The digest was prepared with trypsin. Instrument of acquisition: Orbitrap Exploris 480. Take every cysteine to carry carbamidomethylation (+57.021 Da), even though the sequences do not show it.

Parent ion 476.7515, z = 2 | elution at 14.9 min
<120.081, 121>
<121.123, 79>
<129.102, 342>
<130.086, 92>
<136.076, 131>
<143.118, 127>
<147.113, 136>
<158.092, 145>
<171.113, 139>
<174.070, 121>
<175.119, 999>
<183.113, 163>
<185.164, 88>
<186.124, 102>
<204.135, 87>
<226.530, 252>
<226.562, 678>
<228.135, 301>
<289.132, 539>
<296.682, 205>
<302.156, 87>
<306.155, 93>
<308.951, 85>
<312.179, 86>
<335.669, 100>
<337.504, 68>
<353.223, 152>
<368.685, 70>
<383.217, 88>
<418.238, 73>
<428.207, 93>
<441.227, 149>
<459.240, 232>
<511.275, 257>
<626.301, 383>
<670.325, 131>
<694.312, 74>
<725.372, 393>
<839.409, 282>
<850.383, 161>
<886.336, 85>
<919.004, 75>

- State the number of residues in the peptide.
  Number of residues: 8.

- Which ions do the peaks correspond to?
  158.09 = y1-NH3 | 175.12 = y1 | 228.14 = b2 | 312.18 = y2 | 383.22 = y3 | 511.28 = y4 | 626.30 = y5 | 725.37 = y6 | 839.41 = y7

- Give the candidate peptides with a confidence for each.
  1. INVDQAHR (confident, 99%)

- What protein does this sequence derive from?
  NAD(P)-binding protein (DAEQUDRAFT_807041, A0A165UC67, Daedalea quercina), residues 310 to 317; number of other genes with the same peptide: 1.